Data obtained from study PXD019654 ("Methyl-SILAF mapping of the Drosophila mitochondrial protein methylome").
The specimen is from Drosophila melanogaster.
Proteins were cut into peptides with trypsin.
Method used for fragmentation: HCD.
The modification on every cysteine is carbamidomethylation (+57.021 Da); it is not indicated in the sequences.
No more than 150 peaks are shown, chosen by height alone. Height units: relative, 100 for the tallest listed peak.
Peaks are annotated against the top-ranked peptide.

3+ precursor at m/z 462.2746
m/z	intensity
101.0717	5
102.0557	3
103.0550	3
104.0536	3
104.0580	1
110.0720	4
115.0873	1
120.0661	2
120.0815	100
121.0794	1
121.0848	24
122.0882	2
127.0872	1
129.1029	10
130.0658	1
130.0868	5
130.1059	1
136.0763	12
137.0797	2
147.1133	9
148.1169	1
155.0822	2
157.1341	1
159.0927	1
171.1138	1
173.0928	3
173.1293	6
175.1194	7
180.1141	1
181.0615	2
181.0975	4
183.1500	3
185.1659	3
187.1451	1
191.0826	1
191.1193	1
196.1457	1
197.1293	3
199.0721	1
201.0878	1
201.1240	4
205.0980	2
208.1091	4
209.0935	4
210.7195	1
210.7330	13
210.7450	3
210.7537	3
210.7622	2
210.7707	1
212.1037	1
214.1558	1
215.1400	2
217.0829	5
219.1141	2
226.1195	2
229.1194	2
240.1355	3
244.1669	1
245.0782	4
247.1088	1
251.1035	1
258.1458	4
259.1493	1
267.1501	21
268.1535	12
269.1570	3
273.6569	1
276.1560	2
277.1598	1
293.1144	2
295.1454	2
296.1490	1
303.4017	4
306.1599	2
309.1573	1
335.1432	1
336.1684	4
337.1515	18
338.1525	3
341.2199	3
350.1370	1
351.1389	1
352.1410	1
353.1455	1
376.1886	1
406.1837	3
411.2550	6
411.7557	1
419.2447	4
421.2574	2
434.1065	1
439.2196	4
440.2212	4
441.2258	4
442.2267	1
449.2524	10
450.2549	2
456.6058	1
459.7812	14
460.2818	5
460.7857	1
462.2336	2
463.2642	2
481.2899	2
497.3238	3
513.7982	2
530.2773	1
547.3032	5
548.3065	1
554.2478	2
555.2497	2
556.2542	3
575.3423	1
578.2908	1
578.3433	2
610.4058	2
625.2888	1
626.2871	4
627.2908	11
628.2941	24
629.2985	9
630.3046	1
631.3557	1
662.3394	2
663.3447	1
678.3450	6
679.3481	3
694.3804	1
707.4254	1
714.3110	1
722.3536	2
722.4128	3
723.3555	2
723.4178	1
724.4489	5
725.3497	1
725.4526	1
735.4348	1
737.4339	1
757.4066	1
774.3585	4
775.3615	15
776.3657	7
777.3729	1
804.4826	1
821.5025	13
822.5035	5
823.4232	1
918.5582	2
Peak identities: 101.0717 a1+, 129.1029 y1-H2O+, 130.0868 y1-NH3+, 130.1059 y1-H2O+ isotope, 147.1133 y1+, 148.1169 y1+ isotope, 171.1138 y3++, 208.1091 b2-H2O+, 209.0935 b2-NH3+, 226.1195 b2+, 244.1669 y2+, 309.1573 internal PPN, 336.1684 b3-H2O+, 337.1515 b3-NH3+, 338.1525 b3-NH3+ isotope, 341.2199 y3+, 411.2550 y7++, 411.7557 y7++ isotope, 449.2524 b4-H2O+, 450.2549 b4-H2O+ isotope, 459.7812 y8++, 460.2818 y8++ isotope, 460.7857 y8++ 2nd isotope, 481.2899 internal PNIR, 497.3238 y4+, 513.7982 b9-H2O++, 578.3433 internal PPNIR, 610.4058 y5+, 707.4254 y6-NH3+, 724.4489 y6+, 725.4526 y6+ isotope, 757.4066 b7-H2O+, 804.4826 y7-NH3+, 821.5025 y7+, 822.5035 y7+ isotope, 918.5582 y8+
Match: QPQLPPNIRPPK (firm)
PTMs: none | Elemental formula: C63H105N19O16 | Error: +2.4 ppm | Intensity explained: 25% | Bonds covered: 9 of 11 | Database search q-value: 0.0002 | Observed mass: 1383.802 Da | Order taken from the database: Q1-P2, Q3-L4